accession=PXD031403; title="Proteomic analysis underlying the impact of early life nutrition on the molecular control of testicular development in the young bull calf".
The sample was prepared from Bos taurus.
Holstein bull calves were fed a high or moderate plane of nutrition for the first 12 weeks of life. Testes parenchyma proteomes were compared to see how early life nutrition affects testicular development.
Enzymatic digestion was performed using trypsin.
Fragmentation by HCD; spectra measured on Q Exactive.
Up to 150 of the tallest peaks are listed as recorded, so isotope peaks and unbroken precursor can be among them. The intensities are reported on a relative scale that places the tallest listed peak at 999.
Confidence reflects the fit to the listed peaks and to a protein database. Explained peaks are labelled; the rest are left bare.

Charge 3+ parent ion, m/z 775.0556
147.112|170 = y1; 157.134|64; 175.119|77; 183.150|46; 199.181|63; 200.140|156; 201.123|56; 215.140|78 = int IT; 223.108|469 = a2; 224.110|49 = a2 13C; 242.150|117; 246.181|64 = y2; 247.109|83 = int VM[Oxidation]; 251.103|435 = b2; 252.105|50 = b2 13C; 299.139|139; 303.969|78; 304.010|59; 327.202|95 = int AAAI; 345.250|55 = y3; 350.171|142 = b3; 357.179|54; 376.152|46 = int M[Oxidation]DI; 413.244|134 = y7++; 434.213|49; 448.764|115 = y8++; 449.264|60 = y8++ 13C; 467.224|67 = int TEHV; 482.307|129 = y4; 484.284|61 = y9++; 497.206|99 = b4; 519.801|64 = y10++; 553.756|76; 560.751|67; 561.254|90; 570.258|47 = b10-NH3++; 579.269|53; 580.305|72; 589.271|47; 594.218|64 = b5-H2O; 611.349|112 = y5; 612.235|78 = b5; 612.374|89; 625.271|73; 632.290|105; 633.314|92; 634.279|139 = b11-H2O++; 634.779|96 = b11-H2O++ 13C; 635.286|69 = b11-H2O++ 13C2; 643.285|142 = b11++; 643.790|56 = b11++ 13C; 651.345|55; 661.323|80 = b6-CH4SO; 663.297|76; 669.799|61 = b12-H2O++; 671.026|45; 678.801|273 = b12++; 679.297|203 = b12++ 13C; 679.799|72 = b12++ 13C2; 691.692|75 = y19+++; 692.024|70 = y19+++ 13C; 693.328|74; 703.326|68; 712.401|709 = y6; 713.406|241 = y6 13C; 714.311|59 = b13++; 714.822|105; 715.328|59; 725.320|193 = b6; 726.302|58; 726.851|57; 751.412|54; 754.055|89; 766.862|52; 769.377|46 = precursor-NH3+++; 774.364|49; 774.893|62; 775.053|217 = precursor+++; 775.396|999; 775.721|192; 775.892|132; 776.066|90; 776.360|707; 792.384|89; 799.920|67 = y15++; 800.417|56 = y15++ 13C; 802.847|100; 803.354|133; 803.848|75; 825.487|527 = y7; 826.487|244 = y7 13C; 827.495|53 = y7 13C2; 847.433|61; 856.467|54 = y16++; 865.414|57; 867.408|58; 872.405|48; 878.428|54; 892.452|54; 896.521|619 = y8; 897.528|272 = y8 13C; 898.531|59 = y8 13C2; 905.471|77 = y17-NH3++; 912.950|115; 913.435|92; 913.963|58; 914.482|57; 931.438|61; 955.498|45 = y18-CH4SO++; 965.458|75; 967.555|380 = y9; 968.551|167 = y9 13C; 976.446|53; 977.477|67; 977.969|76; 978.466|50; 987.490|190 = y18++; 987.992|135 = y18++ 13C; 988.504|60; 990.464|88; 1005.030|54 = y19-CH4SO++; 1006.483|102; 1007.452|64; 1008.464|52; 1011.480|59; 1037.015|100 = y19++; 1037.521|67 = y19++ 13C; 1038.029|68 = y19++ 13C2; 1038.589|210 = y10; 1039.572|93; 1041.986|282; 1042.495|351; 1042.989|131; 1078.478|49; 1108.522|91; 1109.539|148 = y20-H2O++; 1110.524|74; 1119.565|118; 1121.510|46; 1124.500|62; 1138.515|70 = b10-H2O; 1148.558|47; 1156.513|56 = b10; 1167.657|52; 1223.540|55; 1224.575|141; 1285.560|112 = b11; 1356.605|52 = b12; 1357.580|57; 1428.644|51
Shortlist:
  SYVM[Oxidation]DIKDSTEAAAITEHVVK | 0.99
Calculated mass: 2322.1413 Da | Cleavages seen: 16 of 20 | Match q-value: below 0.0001 | Source protein: Protein disulfide-isomerase A4 (PDIA4, Q29RV1) | Taxon: Bos taurus | Order not shown by the fragments: S1-Y2, K7-T10